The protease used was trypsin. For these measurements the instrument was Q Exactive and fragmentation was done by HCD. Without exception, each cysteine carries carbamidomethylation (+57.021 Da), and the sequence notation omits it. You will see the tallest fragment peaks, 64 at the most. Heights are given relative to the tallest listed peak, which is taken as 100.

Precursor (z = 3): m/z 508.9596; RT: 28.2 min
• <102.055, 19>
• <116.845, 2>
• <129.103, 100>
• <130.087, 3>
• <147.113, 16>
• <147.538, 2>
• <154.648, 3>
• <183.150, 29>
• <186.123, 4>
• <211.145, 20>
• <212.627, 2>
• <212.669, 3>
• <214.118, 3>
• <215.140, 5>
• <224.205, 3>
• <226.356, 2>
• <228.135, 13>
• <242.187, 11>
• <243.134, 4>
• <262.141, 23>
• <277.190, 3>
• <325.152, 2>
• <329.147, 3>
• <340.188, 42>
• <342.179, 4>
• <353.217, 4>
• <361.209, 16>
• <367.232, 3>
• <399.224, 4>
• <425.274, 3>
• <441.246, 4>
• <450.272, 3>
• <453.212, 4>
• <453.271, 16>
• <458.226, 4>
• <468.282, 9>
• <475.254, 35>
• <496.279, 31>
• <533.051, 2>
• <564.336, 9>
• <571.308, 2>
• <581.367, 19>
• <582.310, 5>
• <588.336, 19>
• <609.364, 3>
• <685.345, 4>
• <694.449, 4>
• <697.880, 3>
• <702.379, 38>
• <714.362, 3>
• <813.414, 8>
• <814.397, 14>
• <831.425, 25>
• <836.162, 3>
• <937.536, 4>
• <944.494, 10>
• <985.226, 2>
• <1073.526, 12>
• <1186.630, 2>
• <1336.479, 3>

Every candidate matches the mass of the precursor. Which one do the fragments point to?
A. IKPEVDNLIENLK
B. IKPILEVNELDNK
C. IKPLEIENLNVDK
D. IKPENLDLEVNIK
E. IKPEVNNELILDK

Choice C, IKPLEIENLNVDK. Matched b and y ions: 4 for A, 6 for B, 13 for C, 4 for D and 5 for E.

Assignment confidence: highly likely, 95%
Close rivals: IKPELIENLNVDK, less likely, 5%
Assignments (top candidate):
102.055 imm. E
129.103 y1-H2O
130.087 y1-NH3
147.113 y1
183.150 internal PL-CO
186.123 internal NV-CO
211.145 internal PL
214.118 internal NV
215.140 internal LE-CO
228.135 internal NL
242.187 b2
243.134 internal LE
262.141 y2
329.147 internal NVD
340.188 internal PLE
342.179 internal NLN
361.209 y3
441.246 internal NLNV
453.271 internal PLEI
458.226 y4-NH3
468.282 internal KPLE
475.254 y4
564.336 b5-NH3
571.308 y5-NH3
581.367 b5
588.336 y5
685.345 y6-NH3
694.449 b6
697.880 y12-NH3++
702.379 y6
813.414 y7-H2O
814.397 y7-NH3
831.425 y7
937.536 b8
944.494 y8
1186.630 y10